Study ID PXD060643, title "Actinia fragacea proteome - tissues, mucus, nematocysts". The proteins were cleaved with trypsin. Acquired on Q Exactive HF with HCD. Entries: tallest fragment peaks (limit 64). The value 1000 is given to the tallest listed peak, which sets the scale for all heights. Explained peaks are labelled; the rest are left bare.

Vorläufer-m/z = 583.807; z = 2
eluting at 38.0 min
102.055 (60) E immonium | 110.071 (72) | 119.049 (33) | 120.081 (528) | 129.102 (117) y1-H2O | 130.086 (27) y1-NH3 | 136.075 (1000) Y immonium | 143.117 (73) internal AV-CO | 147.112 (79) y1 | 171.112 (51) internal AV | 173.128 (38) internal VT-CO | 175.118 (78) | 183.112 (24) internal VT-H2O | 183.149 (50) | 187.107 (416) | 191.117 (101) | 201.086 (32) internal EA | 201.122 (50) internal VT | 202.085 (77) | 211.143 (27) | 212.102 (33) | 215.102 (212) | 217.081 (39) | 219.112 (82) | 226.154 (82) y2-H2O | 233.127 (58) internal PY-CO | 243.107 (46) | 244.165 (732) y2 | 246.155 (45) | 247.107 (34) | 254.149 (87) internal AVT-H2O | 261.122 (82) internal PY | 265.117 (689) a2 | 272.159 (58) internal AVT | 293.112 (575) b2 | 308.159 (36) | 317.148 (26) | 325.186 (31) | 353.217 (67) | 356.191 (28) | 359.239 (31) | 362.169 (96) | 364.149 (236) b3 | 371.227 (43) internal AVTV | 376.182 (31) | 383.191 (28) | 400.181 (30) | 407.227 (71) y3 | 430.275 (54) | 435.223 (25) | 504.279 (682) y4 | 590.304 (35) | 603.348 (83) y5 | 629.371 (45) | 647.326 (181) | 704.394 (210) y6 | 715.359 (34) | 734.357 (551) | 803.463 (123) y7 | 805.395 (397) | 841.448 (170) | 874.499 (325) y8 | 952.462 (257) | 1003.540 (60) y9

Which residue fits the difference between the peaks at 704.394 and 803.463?
The step is 99.069; valine (V) has residue mass 99.068 and matches it.

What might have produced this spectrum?
YEAVTVPYPK (high)

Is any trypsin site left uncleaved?
Count: 0.

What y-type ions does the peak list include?
y1, y2, y3, y4, y5, y6, y7, y8 and y9.

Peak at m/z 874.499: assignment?
It is y8 at m/z 874.499: the last 8 residues (AVTVPYPK), charge 1+.

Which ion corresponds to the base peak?
Identity of m/z 136.075: Y immonium - the immonium ion of tyrosine.